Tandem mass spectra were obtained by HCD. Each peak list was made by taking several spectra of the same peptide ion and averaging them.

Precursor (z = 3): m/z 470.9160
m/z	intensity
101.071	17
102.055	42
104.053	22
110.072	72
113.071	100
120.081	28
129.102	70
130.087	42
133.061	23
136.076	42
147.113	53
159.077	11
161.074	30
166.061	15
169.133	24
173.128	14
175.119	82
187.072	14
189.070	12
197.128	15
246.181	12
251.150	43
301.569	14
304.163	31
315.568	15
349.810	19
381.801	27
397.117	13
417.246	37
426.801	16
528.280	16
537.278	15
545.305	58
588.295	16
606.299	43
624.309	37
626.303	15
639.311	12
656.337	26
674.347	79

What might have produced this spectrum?
LHTGQSLEQIER [0.99]

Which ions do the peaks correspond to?
101.071 is immonium Q | 102.055 is immonium E | 110.072 is immonium H | 159.077 is internal TG | 175.119 is y1 | 251.150 is b2 | 304.163 is y2 | 417.246 is y3 | 528.280 is y4-NH3 | 537.278 is b5 | 545.305 is y4 | 606.299 is b6-H2O | 624.309 is b6 | 656.337 is y5-H2O | 674.347 is y5